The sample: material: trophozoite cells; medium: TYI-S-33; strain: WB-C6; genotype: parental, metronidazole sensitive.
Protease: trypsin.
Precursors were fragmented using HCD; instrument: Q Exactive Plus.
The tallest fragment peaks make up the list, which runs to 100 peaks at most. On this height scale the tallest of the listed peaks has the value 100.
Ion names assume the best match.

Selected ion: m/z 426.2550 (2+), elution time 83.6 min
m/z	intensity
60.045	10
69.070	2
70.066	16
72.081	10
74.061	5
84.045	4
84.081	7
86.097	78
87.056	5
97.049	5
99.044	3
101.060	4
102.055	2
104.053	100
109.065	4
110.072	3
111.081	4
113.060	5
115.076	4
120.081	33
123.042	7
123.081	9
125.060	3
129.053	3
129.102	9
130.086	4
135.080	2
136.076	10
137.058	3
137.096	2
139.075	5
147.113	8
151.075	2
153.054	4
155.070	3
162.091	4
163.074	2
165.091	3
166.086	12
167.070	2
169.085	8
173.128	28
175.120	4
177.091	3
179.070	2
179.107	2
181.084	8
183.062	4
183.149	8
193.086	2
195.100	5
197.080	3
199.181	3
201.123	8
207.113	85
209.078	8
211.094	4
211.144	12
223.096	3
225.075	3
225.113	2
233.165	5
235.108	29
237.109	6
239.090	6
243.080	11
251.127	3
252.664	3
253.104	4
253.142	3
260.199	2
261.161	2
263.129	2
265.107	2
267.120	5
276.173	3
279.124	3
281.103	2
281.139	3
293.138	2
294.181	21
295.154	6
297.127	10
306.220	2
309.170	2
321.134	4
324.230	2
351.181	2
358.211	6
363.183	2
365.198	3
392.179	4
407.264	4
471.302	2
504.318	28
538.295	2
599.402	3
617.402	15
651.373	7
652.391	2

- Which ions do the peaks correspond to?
  60.045 a1; 70.066 imm P; 84.081 imm K-NH3; 86.097 imm L/I; 120.081 imm F; 129.102 y1-H2O; 130.086 y1-NH3; 147.113 y1; 183.149 int LP-CO; 207.113 a2; 211.144 int LP; 233.165 int FL-CO; 235.108 b2; 252.664 y4++; 261.161 int FL; 276.173 y2-H2O; 294.181 y2; 324.230 int LPL; 358.211 int FLP; 407.264 y3; 504.318 y4; 617.402 y5

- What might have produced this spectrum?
  SFLPLFK [0.95]